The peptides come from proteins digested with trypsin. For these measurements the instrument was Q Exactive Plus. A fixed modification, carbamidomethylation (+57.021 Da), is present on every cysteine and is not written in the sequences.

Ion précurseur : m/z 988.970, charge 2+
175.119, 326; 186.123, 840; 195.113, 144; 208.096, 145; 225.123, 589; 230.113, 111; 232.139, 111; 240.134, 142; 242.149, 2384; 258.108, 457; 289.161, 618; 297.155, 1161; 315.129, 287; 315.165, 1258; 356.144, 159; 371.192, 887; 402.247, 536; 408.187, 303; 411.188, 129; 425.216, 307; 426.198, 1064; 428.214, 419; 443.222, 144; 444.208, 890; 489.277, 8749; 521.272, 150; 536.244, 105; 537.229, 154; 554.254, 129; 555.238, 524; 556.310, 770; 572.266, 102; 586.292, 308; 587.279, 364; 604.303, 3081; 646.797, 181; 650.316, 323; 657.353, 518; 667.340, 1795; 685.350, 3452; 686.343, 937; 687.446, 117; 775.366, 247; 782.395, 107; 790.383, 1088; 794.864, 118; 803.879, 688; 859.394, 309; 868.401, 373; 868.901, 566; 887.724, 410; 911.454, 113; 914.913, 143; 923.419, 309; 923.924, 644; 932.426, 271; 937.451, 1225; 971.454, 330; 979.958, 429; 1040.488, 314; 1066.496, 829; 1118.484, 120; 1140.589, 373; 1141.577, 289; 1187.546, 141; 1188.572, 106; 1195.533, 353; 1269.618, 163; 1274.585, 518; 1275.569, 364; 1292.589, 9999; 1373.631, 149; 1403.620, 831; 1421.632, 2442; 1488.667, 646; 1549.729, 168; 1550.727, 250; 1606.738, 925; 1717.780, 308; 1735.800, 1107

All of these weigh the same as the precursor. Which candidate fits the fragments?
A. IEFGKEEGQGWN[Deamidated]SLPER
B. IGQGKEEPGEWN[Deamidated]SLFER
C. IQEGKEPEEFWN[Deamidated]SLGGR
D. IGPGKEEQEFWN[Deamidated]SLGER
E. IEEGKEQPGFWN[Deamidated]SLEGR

C, i.e. IQEGKEPEEFWN[Deamidated]SLGGR. Matched b and y ions by option: 2 for A, 2 for B, 31 for C, 2 for D and 6 for E.

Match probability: 99%
Assigned peaks:
ion	m/z
y1+	175.119
int GK	186.123
b2-NH3+	225.123
int QE-CO	230.113
y2+	232.139
b2+	242.149
int QE	258.108
y3+	289.161
int EGK-H2O	297.155
int QEG	315.129
int EGK	315.165
int EPE	356.144
b3+	371.192
y4+	402.247
b4-NH3+	411.188
b4+	428.214
int QEGK	443.222
int EGKE	444.208
y5+	489.277
b5+	556.310
y6-H2O+	586.292
y6-NH3+	587.279
y6+	604.303
y11++	646.797
a6+	657.353
b6-H2O+	667.340
b6+	685.350
y13++	775.366
b7+	782.395
y7+	790.383
y14-H2O++	794.864
y14++	803.879
y15-H2O++	859.394
y15++	868.401
y15++ isotope	868.901
b8+	911.454
y16-H2O++	923.419
y16-NH3++	923.924
y16++	932.426
y8+	937.451
p-H2O++	979.958
b9+	1040.488
y9+	1066.496
b10+	1187.546
y10+	1195.533
y11-H2O+	1274.585
y11-NH3+	1275.569
y11+	1292.589
b11+	1373.631
y12-H2O+	1403.620
y12+	1421.632
b12+	1488.667
y13+	1549.729
y13+ isotope	1550.727
y14+	1606.738
y15-H2O+	1717.780
y15+	1735.800